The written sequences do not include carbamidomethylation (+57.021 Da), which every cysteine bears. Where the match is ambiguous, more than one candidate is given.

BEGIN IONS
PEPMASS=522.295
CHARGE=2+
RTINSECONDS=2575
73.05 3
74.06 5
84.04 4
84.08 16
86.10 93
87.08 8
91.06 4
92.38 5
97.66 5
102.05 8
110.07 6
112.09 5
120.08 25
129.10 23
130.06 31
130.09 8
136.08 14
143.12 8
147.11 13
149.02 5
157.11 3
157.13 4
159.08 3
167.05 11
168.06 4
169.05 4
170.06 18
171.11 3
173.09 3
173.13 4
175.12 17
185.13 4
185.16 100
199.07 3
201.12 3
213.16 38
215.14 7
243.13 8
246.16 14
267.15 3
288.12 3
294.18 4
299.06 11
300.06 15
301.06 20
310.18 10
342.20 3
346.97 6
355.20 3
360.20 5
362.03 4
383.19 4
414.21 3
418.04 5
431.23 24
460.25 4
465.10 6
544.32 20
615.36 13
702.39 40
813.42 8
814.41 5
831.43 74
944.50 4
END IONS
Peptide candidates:
1) VLESAIANAR (prob. 0.99)
PTMs: none
Molecular formula: C44H78N14O15
Bond coverage: 9 of 9
Stretches of unproven order: none
Interpreted peaks: y1 (175.12), y2 (246.16), y3 (360.20), y4 (431.23), y5 (544.32), y6 (615.36), y7 (702.39), y8 (831.43), y9 (944.50), b2 (213.16), b3 (342.20), y1-H2O (157.11), y4-NH3 (414.21), y8-H2O (813.42), a2 (185.16), AI-CO internal (157.13), SA internal (159.08), AI internal (185.13), LE-CO internal (215.14), LE internal (243.13), ESA internal (288.12), imm(E-H2O) (84.04), imm(L/I) (86.10), imm(E) (102.05), imm(R-NH3) (112.09)

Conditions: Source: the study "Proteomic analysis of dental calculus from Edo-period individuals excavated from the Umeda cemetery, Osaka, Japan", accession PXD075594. Palaeoproteomic analysis of dental calculus from premodern commoners buried in an urban cemetery, used to identify dietary proteins and assess the accessibility of food items. Calculus from each individual was extracted separately, and EDTA and pellet fractions were analysed by LC-MS/MS alongside bone collagen stable isotope analysis. Recorded for this sample: organism: Homo sapiens; material: dental calculus (archaeological). The protease used was trypsin. How were the spectra acquired? On Q Exactive Plus, using HCD.